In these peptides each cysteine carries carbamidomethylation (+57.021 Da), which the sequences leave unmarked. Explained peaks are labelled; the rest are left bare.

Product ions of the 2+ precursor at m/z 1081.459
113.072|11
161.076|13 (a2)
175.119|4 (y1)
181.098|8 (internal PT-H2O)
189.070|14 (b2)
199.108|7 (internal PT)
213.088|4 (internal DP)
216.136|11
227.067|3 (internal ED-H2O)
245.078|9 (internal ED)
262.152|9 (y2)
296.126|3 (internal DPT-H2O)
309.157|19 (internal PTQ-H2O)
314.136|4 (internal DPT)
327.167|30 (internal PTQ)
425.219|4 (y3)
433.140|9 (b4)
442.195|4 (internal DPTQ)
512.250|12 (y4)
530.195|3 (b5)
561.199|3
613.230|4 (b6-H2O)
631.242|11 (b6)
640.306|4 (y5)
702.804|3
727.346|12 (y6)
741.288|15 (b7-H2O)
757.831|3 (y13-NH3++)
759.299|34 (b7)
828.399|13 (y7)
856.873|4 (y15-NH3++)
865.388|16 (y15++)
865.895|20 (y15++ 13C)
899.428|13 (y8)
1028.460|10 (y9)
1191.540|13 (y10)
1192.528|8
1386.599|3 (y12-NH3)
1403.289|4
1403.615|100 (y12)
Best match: GMEDPTQPDYEATSQSYSR 99%
Mods: none | Cleavages seen: 15 of 18 | Protein match: Hydroxyproline dehydrogenase (PRODH2, Q9UF12)

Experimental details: Material from Homo sapiens was analysed. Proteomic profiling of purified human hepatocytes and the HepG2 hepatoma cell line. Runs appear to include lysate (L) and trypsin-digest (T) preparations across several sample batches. Sample details: method: Q Exactive, LC-MS/MS. Fragment ions were generated by HCD.